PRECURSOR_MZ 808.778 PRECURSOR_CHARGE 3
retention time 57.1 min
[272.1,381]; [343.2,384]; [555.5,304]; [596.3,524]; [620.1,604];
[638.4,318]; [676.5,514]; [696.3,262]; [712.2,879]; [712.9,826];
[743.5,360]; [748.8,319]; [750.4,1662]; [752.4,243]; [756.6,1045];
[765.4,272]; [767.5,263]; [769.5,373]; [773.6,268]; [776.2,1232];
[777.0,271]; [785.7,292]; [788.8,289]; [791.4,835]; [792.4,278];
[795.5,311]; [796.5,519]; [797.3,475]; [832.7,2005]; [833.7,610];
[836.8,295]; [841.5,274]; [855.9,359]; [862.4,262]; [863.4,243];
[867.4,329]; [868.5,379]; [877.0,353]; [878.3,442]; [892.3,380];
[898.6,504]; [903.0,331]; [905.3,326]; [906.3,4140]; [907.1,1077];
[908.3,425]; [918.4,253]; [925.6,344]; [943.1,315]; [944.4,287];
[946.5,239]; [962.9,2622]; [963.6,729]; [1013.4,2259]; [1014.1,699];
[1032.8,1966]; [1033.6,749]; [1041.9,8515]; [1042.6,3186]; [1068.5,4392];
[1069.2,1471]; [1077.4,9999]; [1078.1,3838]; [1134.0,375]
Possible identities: {"TGIAGTLFLQALESRLDNSVYR": "99%"}
Elemental formula: C107H174N30O34
Explained intensity: 56%
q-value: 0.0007
Species: Mesomycoplasma hyopneumoniae
Residues the ladder does not order: T1-G2, L12-D17, N18-R22
What each peak is:
| m/z | ion |
|---|---|
| 272.1 | b(3) |
| 343.2 | b(4) |
| 596.3 | b(7)-H2O |
| 638.4 | y(5) |
| 676.5 | y(11)²⁺ |
| 712.2 | y(12)²⁺ |
| 743.5 | b(8)-H2O |
| 750.4 | y(20)-H2O³⁺ or y(20)-NH3³⁺ |
| 756.6 | y(20)³⁺ |
| 776.2 | y(13)²⁺ |
| 832.7 | y(14)²⁺ |
| 906.3 | y(15)²⁺ |
| 962.9 | y(16)²⁺ |
| 1013.4 | y(17)²⁺ |
| 1032.8 | y(18)-H2O²⁺ |
| 1041.9 | y(18)²⁺ |
| 1077.4 | y(19)²⁺ |

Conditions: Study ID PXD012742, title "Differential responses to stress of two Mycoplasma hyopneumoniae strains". Species listed for the study: Mesomycoplasma hyopneumoniae J and Mesomycoplasma hyopneumoniae 7448. Sample conditions: strain: 7448; treatment: control (no stress). Digestion of the proteins employed trypsin. Data were collected with CID fragmentation on LTQ Orbitrap Elite. The fragment scans are low resolution (about ±0.5 m/z).